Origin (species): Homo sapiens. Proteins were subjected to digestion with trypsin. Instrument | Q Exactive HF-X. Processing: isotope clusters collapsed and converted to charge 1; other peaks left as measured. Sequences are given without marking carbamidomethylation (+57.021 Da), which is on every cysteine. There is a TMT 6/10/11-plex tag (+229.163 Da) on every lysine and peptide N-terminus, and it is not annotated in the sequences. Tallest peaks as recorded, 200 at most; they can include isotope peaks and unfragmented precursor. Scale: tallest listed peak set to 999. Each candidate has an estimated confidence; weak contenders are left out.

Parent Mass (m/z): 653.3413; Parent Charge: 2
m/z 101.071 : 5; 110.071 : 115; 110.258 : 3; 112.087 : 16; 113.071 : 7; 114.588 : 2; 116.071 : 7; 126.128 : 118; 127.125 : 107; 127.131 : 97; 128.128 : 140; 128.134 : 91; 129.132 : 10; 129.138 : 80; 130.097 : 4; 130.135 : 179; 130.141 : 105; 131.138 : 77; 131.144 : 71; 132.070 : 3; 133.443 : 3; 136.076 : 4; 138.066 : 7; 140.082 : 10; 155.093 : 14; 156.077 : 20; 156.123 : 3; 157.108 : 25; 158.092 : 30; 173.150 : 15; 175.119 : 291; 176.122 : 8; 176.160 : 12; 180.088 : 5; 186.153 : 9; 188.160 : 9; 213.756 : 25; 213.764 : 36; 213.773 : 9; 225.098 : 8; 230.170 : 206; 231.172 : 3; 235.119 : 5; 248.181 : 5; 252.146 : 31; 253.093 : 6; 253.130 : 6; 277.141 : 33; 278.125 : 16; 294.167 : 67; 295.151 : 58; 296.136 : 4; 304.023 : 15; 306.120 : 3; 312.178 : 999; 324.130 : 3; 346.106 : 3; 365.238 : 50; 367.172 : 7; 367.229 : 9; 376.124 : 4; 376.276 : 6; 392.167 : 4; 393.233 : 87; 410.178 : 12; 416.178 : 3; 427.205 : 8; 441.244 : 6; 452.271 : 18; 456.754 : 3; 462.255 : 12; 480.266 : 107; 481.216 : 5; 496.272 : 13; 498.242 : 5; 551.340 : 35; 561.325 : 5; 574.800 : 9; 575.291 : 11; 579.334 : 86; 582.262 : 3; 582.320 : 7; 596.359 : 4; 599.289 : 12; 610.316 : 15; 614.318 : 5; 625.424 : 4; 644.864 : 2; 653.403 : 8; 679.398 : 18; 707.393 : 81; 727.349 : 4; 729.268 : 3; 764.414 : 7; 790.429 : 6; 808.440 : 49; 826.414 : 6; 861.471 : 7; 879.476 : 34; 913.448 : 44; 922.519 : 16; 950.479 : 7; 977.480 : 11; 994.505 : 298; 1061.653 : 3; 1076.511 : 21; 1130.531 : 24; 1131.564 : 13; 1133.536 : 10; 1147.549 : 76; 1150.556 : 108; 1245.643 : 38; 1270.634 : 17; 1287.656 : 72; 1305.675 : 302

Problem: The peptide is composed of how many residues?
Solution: A total of 9 residues.

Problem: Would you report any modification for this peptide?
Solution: None.

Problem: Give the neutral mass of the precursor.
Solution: Neutral mass = 2 × (m/z − 1.00728) = 1304.668 Da.

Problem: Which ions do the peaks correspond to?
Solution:
| m/z | ion |
|---|---|
| 312.178 | y_2 |
| 1305.675 | prec |
| 994.505 | b_7 |
| 175.119 | y_1 |
| 230.170 | whole tag |
| 130.135 | tag reporter |
| 128.128 | tag reporter |
| 126.128 | tag reporter |
| 110.071 | immonium H |
| 480.266 | b_2 |
| 127.125 | tag reporter |
| 130.141 | tag reporter |
| 127.131 | tag reporter |
| 128.134 | tag reporter |
| 393.233 | b_1 |
| 579.334 | b_3 |
| 707.393 | b_4 |
| 129.138 | tag reporter |
| 131.138 | tag reporter |
| 131.144 | tag reporter |
| 294.167 | y_2-H2O |
| 295.151 | y_2-NH3 |
| 365.238 | a_1 |
| 808.440 | b_5 |
| 913.448 | y_8 |
| 551.340 | a_3 |
| 879.476 | b_6 |
| 158.092 | y_1-NH3 |
| 157.108 | y_1-H2O |
| 452.271 | a_2 |
| 679.398 | a_4 |
| 112.087 | immonium R-NH3 |
| 1131.564 | b_8 |
| 599.289 | y_5 |
| 410.178 | y_3-NH3 |
| 462.255 | b_2-H2O |
| 977.480 | b_7-NH3 |
| 129.132 | tag reporter |
| 225.098 | internal-DH-CO |
| 176.122 | y_1 isotope |
| 427.205 | y_3 |
| 861.471 | b_6-H2O |
| 253.093 | internal-DH |
| 790.429 | b_5-H2O |
| 826.414 | y_7 |
| 101.071 | immonium Q |
| 481.216 | y_4-NH3 |
| 561.325 | b_3-H2O |
| 498.242 | y_4 |
| 136.076 | immonium Y |
| 727.349 | y_6 |
| 324.130 | internal-ADH |
| 582.262 | y_5-NH3 |
| 416.178 | internal-QTAD |
| 231.172 | whole tag isotope |

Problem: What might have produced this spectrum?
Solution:
#1 YSVQTADHR, probability 99%

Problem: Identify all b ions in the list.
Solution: b1, b2, b3, b4, b5, b6, b7 and b8.

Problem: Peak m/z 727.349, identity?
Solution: The ion observed at m/z 727.349 is y_6. It represents the last 6 residues (QTADHR), charge 1+.

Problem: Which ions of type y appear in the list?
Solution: y1, y2, y3, y4, y5, y6, y7 and y8.